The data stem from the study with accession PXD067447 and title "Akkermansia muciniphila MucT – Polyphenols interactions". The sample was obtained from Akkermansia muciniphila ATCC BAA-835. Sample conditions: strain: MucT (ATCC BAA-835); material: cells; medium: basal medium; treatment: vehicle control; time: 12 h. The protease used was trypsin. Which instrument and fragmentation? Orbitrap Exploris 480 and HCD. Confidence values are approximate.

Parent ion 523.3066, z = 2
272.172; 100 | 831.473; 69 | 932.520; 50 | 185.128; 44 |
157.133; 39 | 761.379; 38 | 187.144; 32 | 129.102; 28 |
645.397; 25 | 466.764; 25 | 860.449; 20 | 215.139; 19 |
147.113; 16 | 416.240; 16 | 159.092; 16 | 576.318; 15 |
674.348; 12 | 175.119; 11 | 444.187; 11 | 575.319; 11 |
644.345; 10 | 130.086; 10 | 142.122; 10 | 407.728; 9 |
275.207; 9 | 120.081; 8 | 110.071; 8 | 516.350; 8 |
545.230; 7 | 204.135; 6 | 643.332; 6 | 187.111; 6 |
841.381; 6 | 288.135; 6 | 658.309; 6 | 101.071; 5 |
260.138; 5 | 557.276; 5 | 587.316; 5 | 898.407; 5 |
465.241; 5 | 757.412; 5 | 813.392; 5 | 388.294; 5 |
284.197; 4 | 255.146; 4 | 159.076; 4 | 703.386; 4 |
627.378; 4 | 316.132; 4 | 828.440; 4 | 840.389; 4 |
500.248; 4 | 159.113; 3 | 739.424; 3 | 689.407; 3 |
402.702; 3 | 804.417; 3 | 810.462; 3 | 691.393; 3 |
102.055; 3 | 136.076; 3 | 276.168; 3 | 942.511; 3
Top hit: ITWEQIKK
Probability: 99%
Elemental formula: C49H80N12O13
Theoretical neutral mass: 1044.5968 Da
Share of listed intensity explained: 44%
Bonds covered: 7 of 7
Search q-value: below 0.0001
Protein: Oxidoreductase domain protein (Amuc_1216, B2URF6)
Protein positions: 390-397
Fragment annotation: immonium Q 101.071, immonium E 102.055, y1-H2O 129.102, y1-NH3 130.086, y1 147.113, immonium W 159.092, a2 187.144, b2 215.139, y2 275.207, y3 388.294, y6-NH3++ 407.728, y6++ 416.240, int(WEQ) 444.187, y7++ 466.764, y4 516.350, int(WEQI) 557.276, y5-H2O 627.378, y5 645.397, y6 831.473, y7 932.520